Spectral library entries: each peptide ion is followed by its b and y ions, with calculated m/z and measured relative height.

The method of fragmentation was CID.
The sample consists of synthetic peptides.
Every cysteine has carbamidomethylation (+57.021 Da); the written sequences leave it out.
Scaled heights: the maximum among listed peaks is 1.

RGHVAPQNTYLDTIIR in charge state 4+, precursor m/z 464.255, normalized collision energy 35
562.783 ... 1.000 (b10^2)
413.219 ... 0.860 (b11^3)
375.525 ... 0.730 (b10^3)
481.252 ... 0.624 (b9^2)
617.362 ... 0.600 (y5)
321.170 ... 0.549 (b9^3)
730.446 ... 0.532 (y6)
618.347 ... 0.249 (b6)
619.325 ... 0.246 (b11^2)
430.728 ... 0.240 (b8^2)
485.244 ... 0.230 (b13^3)
288.203 ... 0.230 (y2)
547.630 ... 0.224 (y14^3)
447.258 ... 0.208 (y7^2)
450.257 ... 0.166 (b4)
365.727 ... 0.156 (y6^2)
502.335 ... 0.155 (y4)
401.287 ... 0.141 (y3)
522.939 ... 0.132 (b14^3)
727.363 ... 0.130 (b13^2)
560.634 ... 0.097 (b15^3)
676.839 ... 0.092 (b12^2)
521.294 ... 0.085 (b5)
261.151 ... 0.085 (b5^2)
451.562 ... 0.079 (b12^3)
351.189 ... 0.070 (b3)
893.509 ... 0.064 (y7)
309.184 ... 0.056 (y5^2)
667.359 ... 0.050 (y11^2)
175.119 ... 0.042 (y1)
251.671 ... 0.035 (y4^2)
249.473 ... 0.034 (b7^3)
225.632 ... 0.032 (b4^2)
201.147 ... 0.029 (y3^2)
287.488 ... 0.029 (b8^3)
783.905 ... 0.014 (b14^2)
214.130 ... 0.012 (b2)
840.447 ... 0.012 (b15^2)
176.098 ... 0.008 (b3^2)
752.412 ... 0.006 (y13^2)
746.406 ... 0.006 (b7)
849.452 ... 0.005 (y15^2)
994.557 ... 0.001 (y8)

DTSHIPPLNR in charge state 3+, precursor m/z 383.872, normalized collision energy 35
298.679 ... 1.000 (y5^2)
467.267 ... 0.794 (y8^2)
499.299 ... 0.655 (y4)
326.158 ... 0.562 (b6^2)
374.685 ... 0.479 (b7^2)
554.257 ... 0.331 (b5)
289.162 ... 0.263 (y2)
402.246 ... 0.228 (y3)
596.352 ... 0.189 (y5)
217.082 ... 0.146 (b2)
355.221 ... 0.129 (y6^2)
517.791 ... 0.102 (y9^2)
250.153 ... 0.094 (y4^2)
431.227 ... 0.084 (b8^2)
175.119 ... 0.079 (y1)
441.173 ... 0.079 (b4)
277.632 ... 0.054 (b5^2)
488.248 ... 0.046 (b9^2)
651.310 ... 0.028 (b6)
423.751 ... 0.027 (y7^2)
304.114 ... 0.016 (b3)
709.436 ... 0.013 (y6)
221.090 ... 0.013 (b4^2)
145.085 ... 0.005 (y2^2)
748.362 ... 0.002 (b7)
861.446 ... 0.001 (b8)

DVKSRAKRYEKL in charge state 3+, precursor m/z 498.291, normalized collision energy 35
454.272 ... 1.000 (y7^2)
681.386 ... 0.637 (b11^2)
639.886 ... 0.496 (y10^2)
689.420 ... 0.287 (y11^2)
575.838 ... 0.273 (y9^2)
471.286 ... 0.267 (b8^2)
617.339 ... 0.185 (b10^2)
552.303 ... 0.068 (y4)
552.817 ... 0.063 (b9^2)
586.331 ... 0.036 (b5)
430.230 ... 0.036 (b4)
532.322 ... 0.034 (y8^2)
260.197 ... 0.034 (y2)
657.368 ... 0.030 (b6)
215.103 ... 0.028 (b2)
393.235 ... 0.025 (b7^2)
293.669 ... 0.019 (b5^2)
354.706 ... 0.017 (y5^2)
389.239 ... 0.017 (y3)
343.198 ... 0.013 (b3)
708.404 ... 0.012 (y5)
836.499 ... 0.011 (y6)
195.123 ... 0.007 (y3^2)
172.102 ... 0.005 (b3^2)
329.188 ... 0.004 (b6^2)
907.536 ... 0.003 (y7)
785.463 ... 0.003 (b7)
1104.627 ... 0.002 (b9)

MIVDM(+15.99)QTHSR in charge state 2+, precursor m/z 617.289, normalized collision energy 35
495.227 ... 1.000 (y8^2)
989.447 ... 0.620 (y8)
972.428 ... 0.613 (b8)
500.258 ... 0.513 (y4)
399.210 ... 0.489 (y3)
890.378 ... 0.478 (y7)
775.352 ... 0.391 (y6)
628.316 ... 0.361 (y5)
262.151 ... 0.304 (y2)
245.132 ... 0.303 (b2)
551.769 ... 0.223 (y9^2)
445.693 ... 0.201 (y7^2)
1059.460 ... 0.180 (b9)
835.369 ... 0.176 (b7)
459.227 ... 0.165 (b4)
530.234 ... 0.122 (b9^2)
734.321 ... 0.119 (b6)
606.263 ... 0.112 (b5)
388.179 ... 0.106 (y6^2)
344.200 ... 0.089 (b3)
1102.531 ... 0.051 (y9)
175.119 ... 0.032 (y1)

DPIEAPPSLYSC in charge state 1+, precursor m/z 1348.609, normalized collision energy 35
823.365 ... 1.000 (y7)
894.403 ... 0.215 (y8)
1083.536 ... 0.157 (b10)
920.472 ... 0.151 (b9)
1170.568 ... 0.100 (b11)
1023.445 ... 0.045 (y9)
726.313 ... 0.033 (y6)
629.260 ... 0.024 (y5)
1136.529 ... 0.020 (y10)
1233.582 ... 0.020 (y11)
807.388 ... 0.013 (b8)
526.251 ... 0.011 (b5)
623.304 ... 0.010 (b6)
720.356 ... 0.006 (b7)
429.144 ... 0.004 (y3)
542.228 ... 0.003 (y4)
455.214 ... 0.001 (b4)

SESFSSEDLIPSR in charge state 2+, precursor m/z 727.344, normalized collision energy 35
359.204 ... 1.000 (y3)
1095.484 ... 0.494 (b10)
472.288 ... 0.180 (y4)
982.400 ... 0.091 (b9)
1003.505 ... 0.074 (y9)
700.399 ... 0.068 (y6)
916.473 ... 0.060 (y8)
829.441 ... 0.042 (y7)
1237.606 ... 0.030 (y11)
585.372 ... 0.029 (y5)
869.316 ... 0.021 (b8)
1150.574 ... 0.019 (y10)
619.307 ... 0.018 (y11^2)
538.214 ... 0.015 (b5)
304.114 ... 0.011 (b3)
502.256 ... 0.011 (y9^2)
754.289 ... 0.010 (b7)
262.151 ... 0.009 (y2)
625.246 ... 0.008 (b6)
575.791 ... 0.007 (y10^2)
217.082 ... 0.007 (b2)
451.182 ... 0.006 (b4)
1192.537 ... 0.006 (b11)
1279.569 ... 0.006 (b12)
415.224 ... 0.004 (y7^2)
350.703 ... 0.001 (y6^2)
1366.649 ... 0.001 (y12)